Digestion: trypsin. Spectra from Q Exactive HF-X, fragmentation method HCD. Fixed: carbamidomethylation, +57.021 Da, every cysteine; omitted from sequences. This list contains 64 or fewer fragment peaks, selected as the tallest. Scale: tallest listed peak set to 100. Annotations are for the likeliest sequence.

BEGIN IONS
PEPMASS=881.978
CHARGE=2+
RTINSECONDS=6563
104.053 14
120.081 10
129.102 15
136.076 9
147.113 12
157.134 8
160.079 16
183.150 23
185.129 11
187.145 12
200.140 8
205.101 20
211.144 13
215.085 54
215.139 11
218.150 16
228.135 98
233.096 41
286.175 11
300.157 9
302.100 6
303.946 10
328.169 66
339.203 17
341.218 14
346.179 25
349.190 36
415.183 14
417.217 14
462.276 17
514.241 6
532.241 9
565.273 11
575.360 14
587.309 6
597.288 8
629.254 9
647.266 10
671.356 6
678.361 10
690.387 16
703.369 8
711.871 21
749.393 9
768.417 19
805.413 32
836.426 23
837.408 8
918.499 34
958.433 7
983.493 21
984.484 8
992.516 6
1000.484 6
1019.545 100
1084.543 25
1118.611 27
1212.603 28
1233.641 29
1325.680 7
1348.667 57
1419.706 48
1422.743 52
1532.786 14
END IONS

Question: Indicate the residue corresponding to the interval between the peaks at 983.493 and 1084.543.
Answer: Delta = 101.050; match: threonine (T) (residue mass 101.048).

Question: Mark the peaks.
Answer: 120.081 [imm F], 200.140 [a(2)], 228.135 [b(2)], 339.203 [internal PIQ], 341.218 [b(3)], 565.273 [y(4)], 678.361 [y(5)], 711.871 [y(12)^2+], 749.393 [y(6)], 768.417 [y(13)^2+], 836.426 [y(7)], 983.493 [y(8)], 1084.543 [y(9)], 1212.603 [y(10)], 1325.680 [y(11)], 1422.743 [y(12)]

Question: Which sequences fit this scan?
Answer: INLPIQTFSALNFRE (0.99)

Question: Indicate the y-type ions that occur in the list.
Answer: y4, y5, y6, y7, y8, y9, y10, y11, y12 and y13.

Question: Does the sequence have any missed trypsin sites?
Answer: 1, C-terminal to R14.

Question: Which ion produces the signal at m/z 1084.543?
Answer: The identity of the m/z 1084.543 peak is y(9): the last 9 residues (TFSALNFRE), charge 1+.

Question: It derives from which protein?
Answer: Desmin (Des, P31001), residues 415 to 429.